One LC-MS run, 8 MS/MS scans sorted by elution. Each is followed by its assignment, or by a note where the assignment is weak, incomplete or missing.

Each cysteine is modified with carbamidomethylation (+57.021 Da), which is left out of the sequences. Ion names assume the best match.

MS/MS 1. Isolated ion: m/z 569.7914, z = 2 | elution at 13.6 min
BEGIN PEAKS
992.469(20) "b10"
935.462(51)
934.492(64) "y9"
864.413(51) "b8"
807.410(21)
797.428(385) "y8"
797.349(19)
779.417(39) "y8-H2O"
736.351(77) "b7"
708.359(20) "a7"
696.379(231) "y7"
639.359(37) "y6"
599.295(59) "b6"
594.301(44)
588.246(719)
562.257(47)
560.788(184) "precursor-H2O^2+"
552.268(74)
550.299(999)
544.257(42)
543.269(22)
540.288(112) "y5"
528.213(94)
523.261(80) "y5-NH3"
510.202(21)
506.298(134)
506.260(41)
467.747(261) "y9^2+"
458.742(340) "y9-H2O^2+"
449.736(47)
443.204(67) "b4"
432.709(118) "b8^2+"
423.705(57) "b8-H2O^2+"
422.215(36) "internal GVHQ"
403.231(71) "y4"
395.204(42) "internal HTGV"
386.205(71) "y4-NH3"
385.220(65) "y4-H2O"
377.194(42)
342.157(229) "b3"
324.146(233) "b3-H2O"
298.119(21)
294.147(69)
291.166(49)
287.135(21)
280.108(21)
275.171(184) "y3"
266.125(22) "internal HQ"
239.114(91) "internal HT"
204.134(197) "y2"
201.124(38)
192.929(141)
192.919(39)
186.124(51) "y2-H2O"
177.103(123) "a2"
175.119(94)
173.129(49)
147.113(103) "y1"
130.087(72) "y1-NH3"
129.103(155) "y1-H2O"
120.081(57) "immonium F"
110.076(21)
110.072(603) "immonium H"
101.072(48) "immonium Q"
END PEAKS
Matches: {"GFHTGVHQAGK": "high"}
PTMs: none; Protein: Suprabasin (SBSN, Q6UWP8)

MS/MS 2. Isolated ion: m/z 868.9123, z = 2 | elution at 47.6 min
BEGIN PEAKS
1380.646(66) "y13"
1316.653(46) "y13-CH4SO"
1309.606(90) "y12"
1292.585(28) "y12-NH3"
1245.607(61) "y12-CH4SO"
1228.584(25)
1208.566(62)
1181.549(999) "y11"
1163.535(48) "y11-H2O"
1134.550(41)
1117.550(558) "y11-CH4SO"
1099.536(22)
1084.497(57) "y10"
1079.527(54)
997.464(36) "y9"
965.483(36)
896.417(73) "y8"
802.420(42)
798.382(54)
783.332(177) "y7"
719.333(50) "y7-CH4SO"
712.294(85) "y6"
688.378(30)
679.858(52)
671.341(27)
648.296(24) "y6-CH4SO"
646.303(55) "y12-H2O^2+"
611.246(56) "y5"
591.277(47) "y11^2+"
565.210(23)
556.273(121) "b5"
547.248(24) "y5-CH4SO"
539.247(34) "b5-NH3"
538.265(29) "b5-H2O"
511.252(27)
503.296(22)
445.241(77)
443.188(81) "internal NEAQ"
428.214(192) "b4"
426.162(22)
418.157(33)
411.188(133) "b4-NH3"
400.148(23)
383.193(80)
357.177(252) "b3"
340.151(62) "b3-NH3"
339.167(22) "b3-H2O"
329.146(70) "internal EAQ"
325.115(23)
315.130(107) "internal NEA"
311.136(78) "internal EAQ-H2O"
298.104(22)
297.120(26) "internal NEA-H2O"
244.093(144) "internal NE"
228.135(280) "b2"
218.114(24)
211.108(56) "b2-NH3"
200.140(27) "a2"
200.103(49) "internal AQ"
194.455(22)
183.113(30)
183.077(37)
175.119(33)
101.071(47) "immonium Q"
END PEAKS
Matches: {"LNEAQPSTIATSM[Oxidation]RDS": "high"}
PTMs: oxidation on M13; Protein: Eukaryotic translation initiation factor 6 (EIF6, P56537)

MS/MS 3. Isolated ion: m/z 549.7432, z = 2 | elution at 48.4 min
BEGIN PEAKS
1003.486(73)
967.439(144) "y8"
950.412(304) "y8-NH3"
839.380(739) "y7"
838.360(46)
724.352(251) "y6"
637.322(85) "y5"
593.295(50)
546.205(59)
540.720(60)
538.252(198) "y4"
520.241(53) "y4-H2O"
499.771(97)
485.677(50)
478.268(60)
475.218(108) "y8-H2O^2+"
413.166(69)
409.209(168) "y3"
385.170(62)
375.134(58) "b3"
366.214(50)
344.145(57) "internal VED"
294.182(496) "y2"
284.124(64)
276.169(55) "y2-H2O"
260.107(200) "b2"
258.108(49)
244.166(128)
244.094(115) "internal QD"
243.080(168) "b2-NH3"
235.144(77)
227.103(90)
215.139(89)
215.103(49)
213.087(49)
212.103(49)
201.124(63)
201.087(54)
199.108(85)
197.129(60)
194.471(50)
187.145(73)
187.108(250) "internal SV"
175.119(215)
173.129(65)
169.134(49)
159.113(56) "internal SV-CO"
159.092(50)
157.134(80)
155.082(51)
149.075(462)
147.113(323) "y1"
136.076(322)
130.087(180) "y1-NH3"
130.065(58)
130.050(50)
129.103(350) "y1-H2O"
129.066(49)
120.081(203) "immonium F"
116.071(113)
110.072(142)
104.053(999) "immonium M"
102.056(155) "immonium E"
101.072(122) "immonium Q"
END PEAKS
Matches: {"MQDSVEDFK": "high"}
PTMs: none; Protein: Keratin, type II cytoskeletal 4 (KRT4, P19013)

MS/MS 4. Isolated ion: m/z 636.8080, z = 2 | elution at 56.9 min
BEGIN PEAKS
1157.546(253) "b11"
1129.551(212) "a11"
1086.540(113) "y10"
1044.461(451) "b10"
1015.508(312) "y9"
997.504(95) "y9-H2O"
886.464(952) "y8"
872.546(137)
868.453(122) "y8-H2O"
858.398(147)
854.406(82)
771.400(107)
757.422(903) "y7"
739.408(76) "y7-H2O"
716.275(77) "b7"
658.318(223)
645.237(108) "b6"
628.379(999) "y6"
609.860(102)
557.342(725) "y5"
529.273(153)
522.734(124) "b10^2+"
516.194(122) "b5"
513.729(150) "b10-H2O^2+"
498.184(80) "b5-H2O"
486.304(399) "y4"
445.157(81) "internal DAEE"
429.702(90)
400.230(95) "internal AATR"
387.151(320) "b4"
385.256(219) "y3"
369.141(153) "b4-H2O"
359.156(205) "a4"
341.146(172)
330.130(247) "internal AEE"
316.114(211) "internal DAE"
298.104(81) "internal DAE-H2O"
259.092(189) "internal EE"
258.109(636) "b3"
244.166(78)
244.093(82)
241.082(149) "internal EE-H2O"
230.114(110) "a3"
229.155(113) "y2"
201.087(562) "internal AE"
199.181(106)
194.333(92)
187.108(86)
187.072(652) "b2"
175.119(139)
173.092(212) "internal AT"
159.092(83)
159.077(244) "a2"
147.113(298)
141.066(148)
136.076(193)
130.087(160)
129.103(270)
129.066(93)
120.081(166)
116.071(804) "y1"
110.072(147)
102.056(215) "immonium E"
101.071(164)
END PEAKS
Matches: {"ADAEEEAATRIP": "high"}
PTMs: none; Protein: Cytoplasmic dynein 1 intermediate chain 2 (DYNC1I2, Q13409)

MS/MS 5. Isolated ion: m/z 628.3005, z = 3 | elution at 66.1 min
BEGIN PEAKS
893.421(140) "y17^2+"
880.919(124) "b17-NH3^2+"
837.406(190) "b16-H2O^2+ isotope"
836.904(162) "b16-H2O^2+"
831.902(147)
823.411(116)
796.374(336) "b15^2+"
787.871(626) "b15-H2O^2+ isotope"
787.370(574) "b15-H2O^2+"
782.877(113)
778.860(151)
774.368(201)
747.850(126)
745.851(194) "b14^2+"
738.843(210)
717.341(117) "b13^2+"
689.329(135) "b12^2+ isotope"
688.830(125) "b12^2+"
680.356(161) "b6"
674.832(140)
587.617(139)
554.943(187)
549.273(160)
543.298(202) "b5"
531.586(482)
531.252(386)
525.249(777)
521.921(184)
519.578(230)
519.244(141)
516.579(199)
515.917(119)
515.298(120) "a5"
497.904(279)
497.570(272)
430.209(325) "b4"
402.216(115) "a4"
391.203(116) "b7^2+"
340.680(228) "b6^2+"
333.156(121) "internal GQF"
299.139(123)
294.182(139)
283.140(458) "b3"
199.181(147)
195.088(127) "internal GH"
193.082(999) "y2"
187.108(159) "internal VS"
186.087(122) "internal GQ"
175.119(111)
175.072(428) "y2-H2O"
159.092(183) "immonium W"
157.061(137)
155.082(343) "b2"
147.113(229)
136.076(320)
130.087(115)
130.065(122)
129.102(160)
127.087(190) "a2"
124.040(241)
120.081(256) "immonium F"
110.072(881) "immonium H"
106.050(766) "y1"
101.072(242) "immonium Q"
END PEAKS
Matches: {"PGQFIHTNWTGHGGTVSS": "high"}
PTMs: none; Protein: 6-phosphogluconate dehydrogenase, decarboxylating (PGD, P52209)

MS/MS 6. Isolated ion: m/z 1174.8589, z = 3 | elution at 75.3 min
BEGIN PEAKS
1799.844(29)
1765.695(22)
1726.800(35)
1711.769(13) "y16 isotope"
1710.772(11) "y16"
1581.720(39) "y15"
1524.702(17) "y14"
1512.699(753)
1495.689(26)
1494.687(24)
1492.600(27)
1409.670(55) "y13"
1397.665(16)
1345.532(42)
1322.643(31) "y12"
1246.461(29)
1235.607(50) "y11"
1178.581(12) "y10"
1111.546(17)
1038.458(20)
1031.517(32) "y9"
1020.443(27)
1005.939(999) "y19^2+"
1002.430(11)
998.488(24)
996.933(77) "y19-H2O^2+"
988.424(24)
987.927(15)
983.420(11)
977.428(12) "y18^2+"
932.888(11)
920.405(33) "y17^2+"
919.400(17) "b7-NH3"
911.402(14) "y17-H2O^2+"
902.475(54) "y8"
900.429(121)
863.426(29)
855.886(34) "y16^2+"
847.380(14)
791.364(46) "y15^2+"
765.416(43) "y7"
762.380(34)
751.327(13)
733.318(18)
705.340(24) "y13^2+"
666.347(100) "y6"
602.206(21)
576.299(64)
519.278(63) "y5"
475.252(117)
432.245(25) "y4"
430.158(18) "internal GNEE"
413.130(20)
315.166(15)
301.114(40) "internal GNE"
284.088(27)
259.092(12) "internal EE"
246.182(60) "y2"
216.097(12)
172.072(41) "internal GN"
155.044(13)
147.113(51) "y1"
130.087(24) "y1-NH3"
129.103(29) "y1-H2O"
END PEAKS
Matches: {"DLKN[Deamidated]MWFGLYSRGNEEGDSSGFEHVFSGEVK": "medium", "DLKNMWFGLYSRGN[Deamidated]EEGDSSGFEHVFSGEVK": "very low", "DLKNMWFGLYSRGNEEGDSSGFEHVFSGEVK picked at isotope +1": "very low"}
Protein: Uridylate-specific endoribonuclease (ENDOU, P21128)

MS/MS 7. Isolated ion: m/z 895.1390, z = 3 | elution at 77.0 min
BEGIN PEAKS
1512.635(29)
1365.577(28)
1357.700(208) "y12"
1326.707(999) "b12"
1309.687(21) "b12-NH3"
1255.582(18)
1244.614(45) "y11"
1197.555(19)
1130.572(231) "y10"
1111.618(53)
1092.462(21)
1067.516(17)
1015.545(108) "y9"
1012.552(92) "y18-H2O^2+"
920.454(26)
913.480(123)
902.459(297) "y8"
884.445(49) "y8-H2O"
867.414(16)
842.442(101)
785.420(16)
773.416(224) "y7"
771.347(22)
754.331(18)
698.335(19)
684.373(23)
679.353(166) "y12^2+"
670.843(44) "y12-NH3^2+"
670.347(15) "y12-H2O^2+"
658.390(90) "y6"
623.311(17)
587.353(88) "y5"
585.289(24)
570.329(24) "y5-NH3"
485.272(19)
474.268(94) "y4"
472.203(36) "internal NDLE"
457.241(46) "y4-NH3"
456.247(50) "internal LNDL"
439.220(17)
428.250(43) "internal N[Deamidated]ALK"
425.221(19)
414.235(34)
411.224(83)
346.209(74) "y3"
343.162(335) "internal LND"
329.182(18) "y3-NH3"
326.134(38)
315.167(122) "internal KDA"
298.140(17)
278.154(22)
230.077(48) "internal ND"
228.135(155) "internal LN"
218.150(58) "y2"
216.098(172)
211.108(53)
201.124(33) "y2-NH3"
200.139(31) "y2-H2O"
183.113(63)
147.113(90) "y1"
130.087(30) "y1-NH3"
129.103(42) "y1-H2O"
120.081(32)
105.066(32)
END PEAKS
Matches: {"RGEN[Deamidated]ALKDAKNKLNDLEDALQQAK": "medium", "RGENALKDAKN[Deamidated]KLNDLEDALQQAK": "very low"}
The fragments leave the site open.
Protein: Keratin, type II cytoskeletal 1 (KRT1, P04264)

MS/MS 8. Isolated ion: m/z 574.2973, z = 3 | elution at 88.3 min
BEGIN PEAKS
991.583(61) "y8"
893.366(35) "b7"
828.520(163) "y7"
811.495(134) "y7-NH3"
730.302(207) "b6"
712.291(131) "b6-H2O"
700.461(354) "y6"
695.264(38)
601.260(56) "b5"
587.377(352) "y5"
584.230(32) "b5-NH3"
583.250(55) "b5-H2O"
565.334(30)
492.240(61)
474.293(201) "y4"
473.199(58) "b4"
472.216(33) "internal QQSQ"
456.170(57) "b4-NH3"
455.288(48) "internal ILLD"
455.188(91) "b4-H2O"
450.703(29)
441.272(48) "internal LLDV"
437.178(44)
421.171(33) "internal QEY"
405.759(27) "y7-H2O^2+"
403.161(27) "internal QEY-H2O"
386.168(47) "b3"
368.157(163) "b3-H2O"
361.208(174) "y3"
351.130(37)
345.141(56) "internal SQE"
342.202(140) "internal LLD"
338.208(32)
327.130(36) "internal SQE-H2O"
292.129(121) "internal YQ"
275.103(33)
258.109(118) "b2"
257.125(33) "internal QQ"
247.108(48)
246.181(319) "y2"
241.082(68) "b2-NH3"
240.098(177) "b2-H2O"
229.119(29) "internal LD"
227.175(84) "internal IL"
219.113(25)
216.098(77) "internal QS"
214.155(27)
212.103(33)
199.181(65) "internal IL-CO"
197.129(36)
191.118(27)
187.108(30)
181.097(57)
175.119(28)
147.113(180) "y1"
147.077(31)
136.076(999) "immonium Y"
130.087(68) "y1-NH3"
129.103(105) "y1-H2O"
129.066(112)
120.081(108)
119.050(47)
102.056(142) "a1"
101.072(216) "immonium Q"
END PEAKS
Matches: {"EQQSQEYQILLDVK": "high"}
PTMs: none; Protein: Keratin, type I cytoskeletal 16 (KRT16, P08779)

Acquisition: The sample was sourced from Homo sapiens. Experimental condition: material: saliva; clinical group: healthy; fraction: 5. Frag. method: HCD.